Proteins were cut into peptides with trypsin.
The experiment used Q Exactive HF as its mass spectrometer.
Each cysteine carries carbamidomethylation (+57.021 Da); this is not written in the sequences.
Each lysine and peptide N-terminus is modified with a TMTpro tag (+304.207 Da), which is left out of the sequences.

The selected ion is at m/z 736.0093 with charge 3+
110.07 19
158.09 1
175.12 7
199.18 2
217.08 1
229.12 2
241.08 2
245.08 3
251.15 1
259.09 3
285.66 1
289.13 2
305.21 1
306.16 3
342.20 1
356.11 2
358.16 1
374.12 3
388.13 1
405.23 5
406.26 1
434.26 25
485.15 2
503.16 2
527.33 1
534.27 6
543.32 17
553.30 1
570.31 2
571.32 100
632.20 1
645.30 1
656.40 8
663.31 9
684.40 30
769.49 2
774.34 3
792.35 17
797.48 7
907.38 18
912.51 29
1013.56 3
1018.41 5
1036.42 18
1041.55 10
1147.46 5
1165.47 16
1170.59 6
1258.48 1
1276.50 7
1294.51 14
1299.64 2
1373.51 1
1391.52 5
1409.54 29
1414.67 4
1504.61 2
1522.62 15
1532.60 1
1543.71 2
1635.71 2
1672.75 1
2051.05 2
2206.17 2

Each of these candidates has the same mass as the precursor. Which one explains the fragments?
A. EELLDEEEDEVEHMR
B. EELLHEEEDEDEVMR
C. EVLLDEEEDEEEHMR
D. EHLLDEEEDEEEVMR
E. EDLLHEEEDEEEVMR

D, EHLLDEEEDEEEVMR. Matching b and y ions: 3 for A, 6 for B, 3 for C, 24 for D and 18 for E.

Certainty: 0.99
Peak annotations:
| m/z | ion |
|---|---|
| 110.07 | imm H |
| 158.09 | y1-NH3 |
| 175.12 | y1 |
| 217.08 | int. DE-CO |
| 229.12 | int. LD |
| 241.08 | int. EE-H2O |
| 245.08 | int. DE |
| 251.15 | int. HL |
| 259.09 | int. EE |
| 289.13 | y2-NH3 |
| 305.21 | intact tag |
| 306.16 | y2 |
| 342.20 | int. LLD |
| 356.11 | int. DEE-H2O |
| 358.16 | int. LDE |
| 374.12 | int. DEE |
| 388.13 | int. EEE |
| 405.23 | y3 |
| 406.26 | a1 |
| 434.26 | b1 |
| 503.16 | int. DEEE |
| 534.27 | y4 |
| 543.32 | a2 |
| 553.30 | b2-H2O |
| 571.32 | b2 |
| 645.30 | y5-H2O |
| 656.40 | a3 |
| 663.31 | y5 |
| 684.40 | b3 |
| 769.49 | a4 |
| 774.34 | y6-H2O |
| 792.35 | y6 |
| 797.48 | b4 |
| 907.38 | y7 |
| 912.51 | b5 |
| 1013.56 | a6 |
| 1018.41 | y8-H2O |
| 1036.42 | y8 |
| 1041.55 | b6 |
| 1147.46 | y9-H2O |
| 1165.47 | y9 |
| 1170.59 | b7 |
| 1276.50 | y10-H2O |
| 1294.51 | y10 |
| 1299.64 | b8 |
| 1391.52 | y11-H2O |
| 1409.54 | y11 |
| 1414.67 | b9 |
| 1504.61 | y12-H2O |
| 1522.62 | y12 |
| 1543.71 | b10 |
| 1635.71 | y13 |
| 1672.75 | b11 |